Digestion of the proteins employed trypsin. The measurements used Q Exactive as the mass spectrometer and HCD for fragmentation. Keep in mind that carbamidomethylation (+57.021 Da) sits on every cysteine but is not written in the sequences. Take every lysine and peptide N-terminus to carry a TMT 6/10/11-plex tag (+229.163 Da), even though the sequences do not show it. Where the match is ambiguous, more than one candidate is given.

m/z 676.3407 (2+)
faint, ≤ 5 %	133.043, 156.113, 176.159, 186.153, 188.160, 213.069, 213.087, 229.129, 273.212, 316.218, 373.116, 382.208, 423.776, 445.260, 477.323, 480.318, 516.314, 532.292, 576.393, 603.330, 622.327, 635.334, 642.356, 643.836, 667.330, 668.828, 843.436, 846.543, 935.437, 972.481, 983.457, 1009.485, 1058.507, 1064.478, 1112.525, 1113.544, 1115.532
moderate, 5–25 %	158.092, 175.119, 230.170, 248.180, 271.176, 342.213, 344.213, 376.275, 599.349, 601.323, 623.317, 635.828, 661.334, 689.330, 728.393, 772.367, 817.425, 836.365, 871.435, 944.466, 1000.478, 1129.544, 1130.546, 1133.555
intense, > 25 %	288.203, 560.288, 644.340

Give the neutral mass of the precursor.
1350.667 Da = 2 × (m/z − 1.00728).

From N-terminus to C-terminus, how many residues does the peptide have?
A total of 9 residues.

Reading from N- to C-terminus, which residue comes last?
R, that is, arginine.

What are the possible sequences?
  NTDEM[Oxidation]VELR [0.99]

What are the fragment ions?
158.092 y1-NH3; 175.119 y1; 230.170 whole tag; 271.176 y2-NH3; 288.203 y2; 316.218 a1; 344.213 b1; 445.260 b2; 516.314 y4; 532.292 a3; 560.288 b3; 599.349 y5-CH4SO; 644.340 precursor-CH4SO 2+; 661.334 a4; 667.330 precursor-H2O 2+; 689.330 b4; 728.393 y6-CH4SO; 772.367 b5-CH4SO; 836.365 b5; 871.435 b6-CH4SO; 935.437 b6; 944.466 y8-CH4SO; 1000.478 b7-CH4SO; 1064.478 b7

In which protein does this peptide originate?
Heterogeneous nuclear ribonucleoprotein K (HNRNPK, P61978), residues 38 to 46.

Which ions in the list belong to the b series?
b1, b2, b3, b4, b5, b6 and b7.

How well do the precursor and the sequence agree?
Since the calculated m/z is 676.3399, the error works out to +1.2 ppm.

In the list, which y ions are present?
y1, y2 and y4.